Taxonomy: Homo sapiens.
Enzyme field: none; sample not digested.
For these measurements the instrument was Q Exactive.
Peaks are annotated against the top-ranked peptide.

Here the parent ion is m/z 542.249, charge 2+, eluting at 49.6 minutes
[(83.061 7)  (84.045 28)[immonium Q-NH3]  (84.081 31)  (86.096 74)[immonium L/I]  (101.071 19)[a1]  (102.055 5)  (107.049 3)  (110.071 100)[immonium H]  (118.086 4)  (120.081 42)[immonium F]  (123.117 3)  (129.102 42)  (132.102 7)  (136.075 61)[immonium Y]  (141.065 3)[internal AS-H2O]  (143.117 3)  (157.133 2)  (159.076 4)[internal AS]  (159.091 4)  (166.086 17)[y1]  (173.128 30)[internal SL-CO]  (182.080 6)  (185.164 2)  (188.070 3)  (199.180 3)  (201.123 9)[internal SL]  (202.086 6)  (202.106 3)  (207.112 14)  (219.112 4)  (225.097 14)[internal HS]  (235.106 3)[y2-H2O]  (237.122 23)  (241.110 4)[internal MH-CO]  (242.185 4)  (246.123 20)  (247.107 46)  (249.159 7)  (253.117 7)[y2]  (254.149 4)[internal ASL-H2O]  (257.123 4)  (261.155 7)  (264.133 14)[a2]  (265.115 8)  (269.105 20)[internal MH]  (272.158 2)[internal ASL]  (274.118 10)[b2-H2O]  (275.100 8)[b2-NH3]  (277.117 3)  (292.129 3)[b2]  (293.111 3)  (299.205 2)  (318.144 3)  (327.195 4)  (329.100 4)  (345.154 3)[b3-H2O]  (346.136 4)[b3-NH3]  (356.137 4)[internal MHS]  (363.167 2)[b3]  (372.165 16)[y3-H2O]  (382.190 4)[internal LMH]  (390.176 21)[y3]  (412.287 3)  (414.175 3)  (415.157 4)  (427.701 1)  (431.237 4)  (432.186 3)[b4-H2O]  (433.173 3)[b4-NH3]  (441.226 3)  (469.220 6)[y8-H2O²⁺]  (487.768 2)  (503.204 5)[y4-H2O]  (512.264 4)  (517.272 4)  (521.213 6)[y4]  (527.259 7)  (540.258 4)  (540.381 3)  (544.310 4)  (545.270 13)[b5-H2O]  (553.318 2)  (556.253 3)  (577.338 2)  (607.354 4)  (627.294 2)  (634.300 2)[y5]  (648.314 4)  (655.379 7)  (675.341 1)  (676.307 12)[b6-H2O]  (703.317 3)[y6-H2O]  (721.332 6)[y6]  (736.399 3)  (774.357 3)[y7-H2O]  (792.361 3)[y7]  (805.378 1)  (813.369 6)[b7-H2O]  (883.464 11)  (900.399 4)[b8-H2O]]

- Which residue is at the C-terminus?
  That is phenylalanine (F).

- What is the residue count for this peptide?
  9 residues.

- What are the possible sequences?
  {"QYASLMHSF": "confident"}

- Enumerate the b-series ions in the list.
  b2 and b3.